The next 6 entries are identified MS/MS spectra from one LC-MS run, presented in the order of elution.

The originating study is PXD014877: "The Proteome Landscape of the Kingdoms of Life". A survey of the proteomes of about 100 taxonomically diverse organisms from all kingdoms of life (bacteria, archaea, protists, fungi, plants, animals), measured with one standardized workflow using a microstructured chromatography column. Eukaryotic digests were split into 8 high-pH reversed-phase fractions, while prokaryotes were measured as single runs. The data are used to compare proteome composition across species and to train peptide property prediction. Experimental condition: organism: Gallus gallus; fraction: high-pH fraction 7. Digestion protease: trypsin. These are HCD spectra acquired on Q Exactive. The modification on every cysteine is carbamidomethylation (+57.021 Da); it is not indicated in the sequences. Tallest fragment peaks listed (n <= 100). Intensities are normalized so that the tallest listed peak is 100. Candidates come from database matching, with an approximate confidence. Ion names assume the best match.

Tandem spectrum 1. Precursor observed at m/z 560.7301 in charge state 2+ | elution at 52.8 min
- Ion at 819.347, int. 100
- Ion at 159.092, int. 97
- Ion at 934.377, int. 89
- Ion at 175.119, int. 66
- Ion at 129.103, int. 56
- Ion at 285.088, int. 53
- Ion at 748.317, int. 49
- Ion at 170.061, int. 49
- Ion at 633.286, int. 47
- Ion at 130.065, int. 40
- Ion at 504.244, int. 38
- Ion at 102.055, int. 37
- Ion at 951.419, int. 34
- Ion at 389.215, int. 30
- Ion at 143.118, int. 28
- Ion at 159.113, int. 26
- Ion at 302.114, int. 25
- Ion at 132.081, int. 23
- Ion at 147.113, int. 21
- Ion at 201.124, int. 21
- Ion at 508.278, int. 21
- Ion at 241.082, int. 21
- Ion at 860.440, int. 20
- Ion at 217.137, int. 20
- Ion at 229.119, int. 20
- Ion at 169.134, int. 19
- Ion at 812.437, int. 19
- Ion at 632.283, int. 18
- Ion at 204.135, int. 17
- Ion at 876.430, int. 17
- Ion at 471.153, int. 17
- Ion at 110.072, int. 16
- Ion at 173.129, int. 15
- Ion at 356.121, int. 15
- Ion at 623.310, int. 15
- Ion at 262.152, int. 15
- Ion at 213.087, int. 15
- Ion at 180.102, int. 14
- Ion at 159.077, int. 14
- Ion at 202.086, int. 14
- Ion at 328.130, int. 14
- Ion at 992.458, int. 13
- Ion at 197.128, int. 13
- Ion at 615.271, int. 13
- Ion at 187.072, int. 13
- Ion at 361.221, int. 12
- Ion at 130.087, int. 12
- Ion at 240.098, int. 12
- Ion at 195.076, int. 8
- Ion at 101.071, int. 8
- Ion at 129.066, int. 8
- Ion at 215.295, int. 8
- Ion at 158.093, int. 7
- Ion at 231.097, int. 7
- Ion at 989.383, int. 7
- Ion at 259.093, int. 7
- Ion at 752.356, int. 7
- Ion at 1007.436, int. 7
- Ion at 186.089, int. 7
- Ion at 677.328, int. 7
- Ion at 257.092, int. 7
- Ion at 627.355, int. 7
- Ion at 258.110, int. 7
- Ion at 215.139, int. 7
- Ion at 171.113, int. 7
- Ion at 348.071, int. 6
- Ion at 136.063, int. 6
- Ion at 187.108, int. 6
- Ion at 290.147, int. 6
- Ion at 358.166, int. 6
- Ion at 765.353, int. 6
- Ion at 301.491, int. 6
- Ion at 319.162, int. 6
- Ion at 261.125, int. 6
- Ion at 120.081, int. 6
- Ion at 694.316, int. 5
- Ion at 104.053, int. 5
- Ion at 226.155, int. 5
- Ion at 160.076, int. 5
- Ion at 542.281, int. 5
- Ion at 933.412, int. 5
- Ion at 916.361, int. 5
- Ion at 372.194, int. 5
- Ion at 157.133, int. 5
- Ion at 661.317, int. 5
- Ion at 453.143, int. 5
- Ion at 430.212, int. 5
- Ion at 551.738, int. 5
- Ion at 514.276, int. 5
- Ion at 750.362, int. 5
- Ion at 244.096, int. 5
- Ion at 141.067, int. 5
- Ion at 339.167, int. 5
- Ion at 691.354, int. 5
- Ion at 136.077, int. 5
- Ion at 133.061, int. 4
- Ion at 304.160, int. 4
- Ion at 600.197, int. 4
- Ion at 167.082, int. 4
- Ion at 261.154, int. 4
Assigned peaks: [(102.06, "immonium E"), (158.09, "y1-NH3"), (159.09, "immonium W"), (175.12, "y1"), (290.15, "y2"), (302.11, "b2"), (389.22, "y3"), (504.24, "y4"), (615.27, "y5-H2O"), (633.29, "y5"), (748.32, "y6"), (819.35, "y7"), (916.36, "y8-H2O"), (934.38, "y8")]
Call: WDADEDVDR - near certain
PTMs: none; Bond coverage: 8 of 8

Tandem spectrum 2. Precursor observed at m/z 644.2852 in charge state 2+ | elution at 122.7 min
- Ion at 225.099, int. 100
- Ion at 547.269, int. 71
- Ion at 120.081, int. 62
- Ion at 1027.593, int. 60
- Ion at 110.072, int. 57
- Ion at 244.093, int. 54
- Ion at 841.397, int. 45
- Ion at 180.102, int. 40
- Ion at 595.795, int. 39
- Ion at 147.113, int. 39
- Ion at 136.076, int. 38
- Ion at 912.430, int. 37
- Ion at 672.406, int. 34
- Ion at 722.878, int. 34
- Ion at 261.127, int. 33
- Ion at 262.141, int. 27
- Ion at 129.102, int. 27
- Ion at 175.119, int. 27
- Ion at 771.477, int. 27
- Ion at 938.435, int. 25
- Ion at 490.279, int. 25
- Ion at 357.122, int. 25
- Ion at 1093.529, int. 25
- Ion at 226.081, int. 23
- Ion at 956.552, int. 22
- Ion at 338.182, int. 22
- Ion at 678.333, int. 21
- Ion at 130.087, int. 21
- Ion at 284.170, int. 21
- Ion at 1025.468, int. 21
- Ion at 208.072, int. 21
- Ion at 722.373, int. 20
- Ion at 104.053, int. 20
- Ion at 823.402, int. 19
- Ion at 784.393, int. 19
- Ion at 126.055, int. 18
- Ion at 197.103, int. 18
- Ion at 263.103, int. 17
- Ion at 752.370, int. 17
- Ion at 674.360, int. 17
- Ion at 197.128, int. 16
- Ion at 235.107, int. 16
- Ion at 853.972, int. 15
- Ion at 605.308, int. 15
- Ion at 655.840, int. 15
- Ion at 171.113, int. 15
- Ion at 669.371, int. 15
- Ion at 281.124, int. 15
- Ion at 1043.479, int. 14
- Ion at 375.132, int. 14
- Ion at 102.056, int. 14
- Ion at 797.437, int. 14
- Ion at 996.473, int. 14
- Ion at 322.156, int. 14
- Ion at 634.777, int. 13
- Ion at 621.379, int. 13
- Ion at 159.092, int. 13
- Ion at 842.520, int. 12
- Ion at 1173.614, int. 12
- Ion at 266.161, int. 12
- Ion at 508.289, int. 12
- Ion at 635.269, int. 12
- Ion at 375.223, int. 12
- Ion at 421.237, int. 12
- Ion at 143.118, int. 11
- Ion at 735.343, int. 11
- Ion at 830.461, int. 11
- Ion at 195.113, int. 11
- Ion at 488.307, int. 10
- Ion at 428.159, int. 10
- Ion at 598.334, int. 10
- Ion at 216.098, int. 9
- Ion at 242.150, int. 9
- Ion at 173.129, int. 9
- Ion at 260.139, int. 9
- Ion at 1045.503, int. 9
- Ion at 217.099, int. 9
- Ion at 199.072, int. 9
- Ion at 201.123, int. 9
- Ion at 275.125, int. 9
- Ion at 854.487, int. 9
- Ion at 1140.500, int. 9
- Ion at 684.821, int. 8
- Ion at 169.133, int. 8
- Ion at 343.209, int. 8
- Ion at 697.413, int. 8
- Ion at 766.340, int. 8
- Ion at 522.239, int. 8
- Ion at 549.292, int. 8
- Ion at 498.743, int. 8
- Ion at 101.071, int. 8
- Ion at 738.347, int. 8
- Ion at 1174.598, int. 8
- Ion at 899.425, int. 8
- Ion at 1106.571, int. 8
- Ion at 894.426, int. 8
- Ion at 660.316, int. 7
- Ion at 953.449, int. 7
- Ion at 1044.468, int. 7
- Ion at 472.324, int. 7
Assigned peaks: [(120.08, "immonium F"), (175.12, "y1"), (235.11, "a2"), (263.10, "b2"), (343.21, "y3"), (490.28, "y4"), (605.31, "y5"), (735.34, "y6-NH3"), (752.37, "y6"), (823.40, "y7"), (938.44, "y8"), (1025.47, "y9"), (1140.50, "y10")]
Call: FDSDAFDFPAR - very likely
PTMs: none; Bond coverage: 9 of 10
Apparently also in the isolation window: SHIGLLHSQQLNDILDK, 3+, precursor 644.35. Ions: y1 147.11, b2 225.10, y2 262.14, b3 338.18, y3 375.22, y4 488.31, b5 508.29, y7 830.46, y10 1173.61

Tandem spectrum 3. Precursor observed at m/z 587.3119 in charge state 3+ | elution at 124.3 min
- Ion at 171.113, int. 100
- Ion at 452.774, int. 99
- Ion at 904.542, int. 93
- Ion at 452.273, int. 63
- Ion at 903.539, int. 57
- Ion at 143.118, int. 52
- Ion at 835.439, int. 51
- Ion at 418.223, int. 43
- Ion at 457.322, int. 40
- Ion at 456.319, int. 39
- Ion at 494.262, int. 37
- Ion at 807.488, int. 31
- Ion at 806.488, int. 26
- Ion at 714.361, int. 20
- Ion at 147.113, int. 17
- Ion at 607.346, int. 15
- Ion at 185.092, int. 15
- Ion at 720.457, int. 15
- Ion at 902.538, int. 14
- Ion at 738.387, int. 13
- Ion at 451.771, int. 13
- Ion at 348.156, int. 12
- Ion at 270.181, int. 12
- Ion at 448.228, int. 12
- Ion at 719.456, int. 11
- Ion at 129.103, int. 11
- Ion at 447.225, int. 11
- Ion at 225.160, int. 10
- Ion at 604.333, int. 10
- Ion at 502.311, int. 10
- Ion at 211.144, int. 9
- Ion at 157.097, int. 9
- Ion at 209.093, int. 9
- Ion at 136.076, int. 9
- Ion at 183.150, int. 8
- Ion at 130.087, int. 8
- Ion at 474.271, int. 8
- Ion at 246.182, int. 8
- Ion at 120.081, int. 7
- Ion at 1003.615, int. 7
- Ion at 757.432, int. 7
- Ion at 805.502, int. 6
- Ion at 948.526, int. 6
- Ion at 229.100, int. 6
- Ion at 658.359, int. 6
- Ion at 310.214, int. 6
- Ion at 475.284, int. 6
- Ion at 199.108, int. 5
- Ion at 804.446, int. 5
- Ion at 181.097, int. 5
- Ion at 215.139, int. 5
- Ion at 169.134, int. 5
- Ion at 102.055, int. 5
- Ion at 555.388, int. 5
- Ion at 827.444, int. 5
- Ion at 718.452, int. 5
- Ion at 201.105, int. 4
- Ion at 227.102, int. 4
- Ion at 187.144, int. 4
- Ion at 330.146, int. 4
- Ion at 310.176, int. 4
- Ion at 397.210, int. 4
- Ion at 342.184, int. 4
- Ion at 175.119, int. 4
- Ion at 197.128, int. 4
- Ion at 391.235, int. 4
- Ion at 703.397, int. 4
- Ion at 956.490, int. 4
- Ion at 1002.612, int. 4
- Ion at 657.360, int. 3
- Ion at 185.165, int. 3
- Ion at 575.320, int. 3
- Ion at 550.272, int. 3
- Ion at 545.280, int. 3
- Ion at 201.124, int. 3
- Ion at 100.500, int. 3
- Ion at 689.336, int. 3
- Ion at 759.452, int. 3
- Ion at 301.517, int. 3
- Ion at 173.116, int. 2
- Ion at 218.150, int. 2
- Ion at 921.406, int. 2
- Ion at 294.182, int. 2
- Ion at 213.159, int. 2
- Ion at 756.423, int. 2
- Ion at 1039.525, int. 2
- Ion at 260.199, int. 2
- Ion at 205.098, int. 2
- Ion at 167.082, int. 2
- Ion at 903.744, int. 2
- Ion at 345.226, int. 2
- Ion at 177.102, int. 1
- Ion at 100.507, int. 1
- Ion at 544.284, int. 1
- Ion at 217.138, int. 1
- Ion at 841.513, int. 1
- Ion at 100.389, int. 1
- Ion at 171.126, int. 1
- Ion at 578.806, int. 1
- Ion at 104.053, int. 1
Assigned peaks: [(102.06, "immonium E"), (104.05, "immonium M"), (129.10, "y1-H2O"), (130.09, "y1-NH3"), (147.11, "y1"), (187.14, "a2"), (197.13, "b2-H2O"), (201.12, "y2-NH3"), (215.14, "b2"), (218.15, "y2"), (475.28, "y5"), (578.81, "b10 2+"), (604.33, "y6"), (703.40, "y7"), (714.36, "b6"), (804.45, "y8"), (827.44, "b7"), (956.49, "b8"), (1039.53, "b9-H2O")]
Call: TIRPMDIETVEASVAK - very likely
PTMs: none; Bond coverage: 9 of 15
Apparently also in the isolation window: EPLPMLPSYK, 2+, precursor 587.81. Ions: b2 227.10, y2 310.18, y3 397.21, y4 494.26, y5 607.35, y6 738.39, y7 835.44, y8 948.53

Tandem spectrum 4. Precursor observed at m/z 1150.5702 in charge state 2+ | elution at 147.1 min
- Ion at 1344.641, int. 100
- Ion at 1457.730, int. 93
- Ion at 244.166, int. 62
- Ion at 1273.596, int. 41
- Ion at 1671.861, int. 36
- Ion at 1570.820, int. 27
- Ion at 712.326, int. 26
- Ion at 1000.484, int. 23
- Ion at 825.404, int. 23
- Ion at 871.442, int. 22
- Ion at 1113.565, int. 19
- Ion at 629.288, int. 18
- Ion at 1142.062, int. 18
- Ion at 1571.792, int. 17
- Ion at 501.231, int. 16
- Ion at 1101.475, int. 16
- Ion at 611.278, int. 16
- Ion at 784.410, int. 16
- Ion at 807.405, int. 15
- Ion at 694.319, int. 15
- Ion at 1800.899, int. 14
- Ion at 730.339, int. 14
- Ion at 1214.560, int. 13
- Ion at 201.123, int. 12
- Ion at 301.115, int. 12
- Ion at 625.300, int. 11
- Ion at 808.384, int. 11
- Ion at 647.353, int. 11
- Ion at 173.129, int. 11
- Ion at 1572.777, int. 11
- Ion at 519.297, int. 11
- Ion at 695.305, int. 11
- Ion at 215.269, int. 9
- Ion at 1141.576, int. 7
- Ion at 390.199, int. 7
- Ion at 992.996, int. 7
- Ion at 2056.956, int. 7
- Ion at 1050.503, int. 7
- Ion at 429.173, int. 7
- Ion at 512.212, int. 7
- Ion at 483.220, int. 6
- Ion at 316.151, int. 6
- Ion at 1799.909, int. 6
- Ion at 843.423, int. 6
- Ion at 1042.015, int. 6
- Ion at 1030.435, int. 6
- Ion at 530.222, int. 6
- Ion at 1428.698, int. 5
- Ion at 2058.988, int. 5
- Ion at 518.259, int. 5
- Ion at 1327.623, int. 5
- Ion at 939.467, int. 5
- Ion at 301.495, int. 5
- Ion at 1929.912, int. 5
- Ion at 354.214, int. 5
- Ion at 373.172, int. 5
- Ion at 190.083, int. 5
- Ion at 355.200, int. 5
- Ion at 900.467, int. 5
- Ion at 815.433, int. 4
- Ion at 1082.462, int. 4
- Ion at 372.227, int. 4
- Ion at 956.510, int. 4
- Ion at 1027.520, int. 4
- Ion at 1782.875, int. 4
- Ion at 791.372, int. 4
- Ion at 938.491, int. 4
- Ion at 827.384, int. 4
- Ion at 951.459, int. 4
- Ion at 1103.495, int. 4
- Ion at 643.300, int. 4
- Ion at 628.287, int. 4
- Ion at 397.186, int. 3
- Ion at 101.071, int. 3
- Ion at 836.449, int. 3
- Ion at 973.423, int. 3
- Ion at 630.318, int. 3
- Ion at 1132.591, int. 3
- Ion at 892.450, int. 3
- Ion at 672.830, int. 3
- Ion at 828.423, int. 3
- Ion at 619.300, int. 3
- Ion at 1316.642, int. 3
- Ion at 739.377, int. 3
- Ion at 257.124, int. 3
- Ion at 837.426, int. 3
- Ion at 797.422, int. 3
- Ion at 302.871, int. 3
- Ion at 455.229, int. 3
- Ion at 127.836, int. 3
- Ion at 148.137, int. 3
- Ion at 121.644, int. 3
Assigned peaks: [(101.07, "immonium Q"), (173.13, "a2"), (201.12, "b2"), (244.17, "y2"), (257.12, "internal QQ"), (301.12, "internal DGQ"), (316.15, "b3"), (354.21, "y3-H2O"), (355.20, "y3-NH3"), (372.23, "y3"), (373.17, "b4"), (429.17, "internal DGQQ"), (483.22, "b5-H2O"), (501.23, "b5"), (519.30, "y4"), (611.28, "b6-H2O"), (628.29, "y10-H2O 2+"), (629.29, "b6"), (630.32, "y5-NH3"), (647.35, "y5"), (672.83, "y11 2+"), (712.33, "b7-H2O"), (730.34, "b7"), (784.41, "y6"), (825.40, "b8-H2O"), (827.38, "b15 2+"), (843.42, "b8"), (871.44, "y7"), (900.47, "y15 2+"), (938.49, "b9-H2O"), (939.47, "b9-NH3"), (956.51, "b9"), (993.00, "y17 2+"), (1000.48, "y8"), (1042.02, "y18-NH3 2+"), (1050.50, "y18 2+"), (1113.57, "y9"), (1141.58, "p-H2O 2+"), (1142.06, "p-NH3 2+"), (1273.60, "y10"), (1327.62, "y11-NH3"), (1344.64, "y11"), (1457.73, "y12"), (1570.82, "y13"), (1671.86, "y14"), (1782.88, "y15-NH3"), (1799.91, "y15"), (2056.96, "b18")]
Call: SIDGQQTIIACIESHQFQPK - near certain
PTMs: only the fixed ones; Bond coverage: 17 of 19

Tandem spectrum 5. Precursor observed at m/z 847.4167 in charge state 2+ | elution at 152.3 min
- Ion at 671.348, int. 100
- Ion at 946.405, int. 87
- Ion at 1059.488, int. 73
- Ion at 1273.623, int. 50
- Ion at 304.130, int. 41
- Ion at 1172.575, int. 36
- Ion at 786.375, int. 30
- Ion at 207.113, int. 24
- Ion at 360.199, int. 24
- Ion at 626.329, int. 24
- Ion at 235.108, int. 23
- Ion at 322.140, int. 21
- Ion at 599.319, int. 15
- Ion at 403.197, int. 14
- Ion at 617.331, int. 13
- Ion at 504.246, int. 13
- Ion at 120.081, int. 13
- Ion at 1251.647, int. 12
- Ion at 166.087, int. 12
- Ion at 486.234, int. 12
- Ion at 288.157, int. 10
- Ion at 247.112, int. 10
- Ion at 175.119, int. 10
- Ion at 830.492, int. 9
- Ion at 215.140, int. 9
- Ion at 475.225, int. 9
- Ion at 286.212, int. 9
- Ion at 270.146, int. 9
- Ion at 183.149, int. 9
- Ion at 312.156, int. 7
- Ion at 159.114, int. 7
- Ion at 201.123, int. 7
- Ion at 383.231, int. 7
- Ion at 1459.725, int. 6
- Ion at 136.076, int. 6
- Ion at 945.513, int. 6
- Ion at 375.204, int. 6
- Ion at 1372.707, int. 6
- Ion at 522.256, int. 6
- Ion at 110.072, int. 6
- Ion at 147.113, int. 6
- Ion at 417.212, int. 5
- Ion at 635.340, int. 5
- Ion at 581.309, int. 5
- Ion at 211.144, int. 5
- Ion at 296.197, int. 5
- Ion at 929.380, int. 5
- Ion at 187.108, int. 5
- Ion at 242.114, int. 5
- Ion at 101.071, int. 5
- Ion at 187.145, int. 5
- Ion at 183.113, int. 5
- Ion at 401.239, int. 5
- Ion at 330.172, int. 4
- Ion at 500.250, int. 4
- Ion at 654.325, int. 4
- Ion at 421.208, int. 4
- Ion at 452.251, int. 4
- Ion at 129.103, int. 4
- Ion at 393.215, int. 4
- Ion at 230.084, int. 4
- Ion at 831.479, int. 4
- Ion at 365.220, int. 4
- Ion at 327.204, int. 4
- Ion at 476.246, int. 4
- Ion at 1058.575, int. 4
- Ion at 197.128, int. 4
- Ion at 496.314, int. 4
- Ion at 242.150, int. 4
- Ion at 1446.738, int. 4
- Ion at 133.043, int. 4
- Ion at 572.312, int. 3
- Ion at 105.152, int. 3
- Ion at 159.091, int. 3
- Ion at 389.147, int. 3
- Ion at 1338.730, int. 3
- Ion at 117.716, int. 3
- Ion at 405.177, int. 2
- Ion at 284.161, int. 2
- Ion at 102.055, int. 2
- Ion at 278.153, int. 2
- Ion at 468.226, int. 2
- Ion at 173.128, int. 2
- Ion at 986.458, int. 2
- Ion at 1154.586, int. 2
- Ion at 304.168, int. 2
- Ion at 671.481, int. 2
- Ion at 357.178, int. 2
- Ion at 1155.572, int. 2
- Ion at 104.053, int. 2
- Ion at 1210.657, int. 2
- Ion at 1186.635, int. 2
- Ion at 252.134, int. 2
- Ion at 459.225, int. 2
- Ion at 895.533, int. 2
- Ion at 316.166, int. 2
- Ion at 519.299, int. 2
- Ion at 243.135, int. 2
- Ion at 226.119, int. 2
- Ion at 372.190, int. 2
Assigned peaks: [(120.08, "immonium F"), (133.04, "immonium C(cam)"), (159.11, "internal SV-CO"), (173.13, "internal VT-CO"), (175.12, "y1"), (183.11, "internal VT-H2O"), (187.11, "internal SV"), (187.15, "internal TL-CO"), (197.13, "internal PV"), (201.12, "internal VT"), (207.11, "a2"), (215.14, "internal TL"), (235.11, "b2"), (270.15, "internal SVT-H2O"), (288.16, "internal SVT"), (304.13, "b3-H2O"), (312.16, "internal DPV"), (322.14, "b3"), (360.20, "y3"), (389.15, "internal LCD"), (393.22, "a4"), (401.24, "internal SVTL"), (403.20, "b4-H2O"), (421.21, "b4"), (475.23, "y4"), (504.25, "b5-H2O"), (522.26, "b5"), (617.33, "b6-H2O"), (635.34, "b6"), (654.33, "y6-NH3"), (671.35, "y6"), (786.38, "y7"), (929.38, "y8-NH3"), (946.41, "y8"), (1059.49, "y9"), (1172.58, "y10"), (1273.62, "y11"), (1459.73, "y13")]
Call: SFSVTLLCDPVDANR - near certain
PTMs: only the fixed ones; Bond coverage: 11 of 14

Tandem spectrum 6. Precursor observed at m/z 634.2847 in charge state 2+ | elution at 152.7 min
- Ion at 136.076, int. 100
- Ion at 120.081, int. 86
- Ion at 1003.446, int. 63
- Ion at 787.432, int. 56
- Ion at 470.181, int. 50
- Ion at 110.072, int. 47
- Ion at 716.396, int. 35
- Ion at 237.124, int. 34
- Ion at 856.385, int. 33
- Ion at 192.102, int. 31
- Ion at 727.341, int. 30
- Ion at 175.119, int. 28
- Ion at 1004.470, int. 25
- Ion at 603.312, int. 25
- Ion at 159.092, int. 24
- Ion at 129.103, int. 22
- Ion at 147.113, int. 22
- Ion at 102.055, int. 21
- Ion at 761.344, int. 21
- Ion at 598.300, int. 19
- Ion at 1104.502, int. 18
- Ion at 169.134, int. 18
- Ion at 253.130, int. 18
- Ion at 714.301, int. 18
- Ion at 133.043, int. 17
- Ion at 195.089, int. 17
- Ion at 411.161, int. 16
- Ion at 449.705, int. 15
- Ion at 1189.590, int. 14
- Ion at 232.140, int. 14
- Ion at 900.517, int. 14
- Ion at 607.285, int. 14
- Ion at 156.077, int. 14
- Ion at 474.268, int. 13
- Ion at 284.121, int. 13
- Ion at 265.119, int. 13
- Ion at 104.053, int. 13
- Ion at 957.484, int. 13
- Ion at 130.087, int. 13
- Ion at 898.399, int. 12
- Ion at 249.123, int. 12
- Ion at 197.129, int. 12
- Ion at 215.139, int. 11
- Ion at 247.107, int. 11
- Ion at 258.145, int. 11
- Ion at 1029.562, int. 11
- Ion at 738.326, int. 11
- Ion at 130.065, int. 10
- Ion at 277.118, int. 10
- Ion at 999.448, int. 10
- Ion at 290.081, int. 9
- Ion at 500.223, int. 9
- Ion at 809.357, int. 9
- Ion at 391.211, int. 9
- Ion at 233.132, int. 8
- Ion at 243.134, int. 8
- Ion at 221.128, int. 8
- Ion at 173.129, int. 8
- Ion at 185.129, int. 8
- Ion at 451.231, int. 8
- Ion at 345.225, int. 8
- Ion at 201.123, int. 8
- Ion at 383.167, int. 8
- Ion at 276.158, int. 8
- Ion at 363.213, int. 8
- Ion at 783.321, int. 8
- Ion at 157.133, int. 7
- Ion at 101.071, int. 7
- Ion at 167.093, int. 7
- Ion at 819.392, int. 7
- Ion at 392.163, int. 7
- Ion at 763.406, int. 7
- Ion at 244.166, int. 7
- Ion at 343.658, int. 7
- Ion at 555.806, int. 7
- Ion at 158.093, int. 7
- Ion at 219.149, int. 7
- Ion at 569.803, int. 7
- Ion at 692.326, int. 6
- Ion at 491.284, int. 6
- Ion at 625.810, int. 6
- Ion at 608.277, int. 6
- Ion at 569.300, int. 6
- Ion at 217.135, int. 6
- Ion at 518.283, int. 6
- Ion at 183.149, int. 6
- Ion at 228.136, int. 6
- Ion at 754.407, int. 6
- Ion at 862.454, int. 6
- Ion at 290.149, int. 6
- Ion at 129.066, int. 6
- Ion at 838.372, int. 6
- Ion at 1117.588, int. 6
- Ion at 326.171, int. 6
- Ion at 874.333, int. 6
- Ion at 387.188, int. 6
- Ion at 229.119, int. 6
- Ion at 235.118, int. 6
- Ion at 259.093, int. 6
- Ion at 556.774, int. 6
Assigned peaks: [(102.06, "immonium E"), (120.08, "immonium F"), (136.08, "immonium Y"), (158.09, "y1-NH3"), (175.12, "y1"), (237.12, "a2"), (247.11, "b2-H2O"), (265.12, "b2"), (451.23, "y3"), (598.30, "y4"), (727.34, "y5"), (838.37, "y6-H2O"), (856.39, "y6"), (1003.45, "y7"), (1104.50, "y8")]
Call: YTFEEFFER - near certain
PTMs: none; Bond coverage: 7 of 8
Apparently also in the isolation window: TDGHPVMAAGSPVGHIALWDLEEK, 4+, precursor 633.32. Ions: y1 147.11, y2 276.16, b4 411.16, y4 518.28, b6 607.29, b7 738.33, b8 809.36, y6 819.39